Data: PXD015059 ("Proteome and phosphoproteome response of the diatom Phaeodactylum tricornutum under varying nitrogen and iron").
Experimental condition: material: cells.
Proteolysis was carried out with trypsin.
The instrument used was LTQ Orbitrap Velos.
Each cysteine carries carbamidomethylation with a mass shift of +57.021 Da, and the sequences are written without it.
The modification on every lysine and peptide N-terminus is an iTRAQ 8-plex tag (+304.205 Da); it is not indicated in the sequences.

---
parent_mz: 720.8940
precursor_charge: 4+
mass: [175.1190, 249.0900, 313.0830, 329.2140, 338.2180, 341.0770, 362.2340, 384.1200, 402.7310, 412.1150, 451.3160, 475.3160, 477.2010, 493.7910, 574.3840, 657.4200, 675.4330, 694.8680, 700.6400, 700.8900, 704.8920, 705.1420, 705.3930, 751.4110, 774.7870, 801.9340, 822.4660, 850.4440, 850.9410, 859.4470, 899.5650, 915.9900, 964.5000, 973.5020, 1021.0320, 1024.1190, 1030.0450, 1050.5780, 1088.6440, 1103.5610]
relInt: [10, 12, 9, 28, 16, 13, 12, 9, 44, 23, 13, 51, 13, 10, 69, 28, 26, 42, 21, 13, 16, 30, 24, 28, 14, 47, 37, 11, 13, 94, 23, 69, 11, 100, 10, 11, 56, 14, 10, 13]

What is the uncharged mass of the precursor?
2879.547 Da, obtained as 4 × (m/z − 1.00728).

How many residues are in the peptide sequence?
The peptide is 22 residues long.

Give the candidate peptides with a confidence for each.
GLVTM(+15.99)LDLDTLCQIVSVLREER
Reliability: 0.99

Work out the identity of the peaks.
m/z 175.1190: y1
m/z 694.8680: y11(2+)
m/z 751.4110: y12(2+)
m/z 801.9340: y13(2+)
m/z 859.4470: y14(2+)
m/z 915.9900: y15(2+)
m/z 973.5020: y16(2+)
m/z 1030.0450: y17(2+)
m/z 1103.5610: y18(2+)
m/z 362.2340: b1
m/z 475.3160: b2
m/z 574.3840: b3
m/z 675.4330: b4
m/z 822.4660: b5
m/z 1050.5780: b7
m/z 850.4440: y14-H2O(2+)
m/z 850.9410: y14-NH3(2+)
m/z 964.5000: y16-H2O(2+)
m/z 1021.0320: y17-H2O(2+)
m/z 657.4200: b4-H2O
m/z 704.8920: precursor-CH4SO(4+)
m/z 249.0900: int. TM(+15.99)
m/z 477.2010: int. TM(+15.99)LD
m/z 705.1420: precursor-CH4SO(4+) 13C
m/z 705.3930: precursor-CH4SO(4+) 13C2

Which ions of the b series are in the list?
b1, b2, b3, b4, b5 and b7.

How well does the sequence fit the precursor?
The deviation from the calculated m/z of 720.8924 is +2.3 ppm.

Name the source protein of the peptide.
Conserved oligomeric Golgi complex subunit 3 C-terminal domain-containing protein (PTTT1_LOCUS27978, A0A8J9S911), residues 428 to 449.

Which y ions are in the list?
y1, y11, y12, y13, y14, y15, y16, y17 and y18.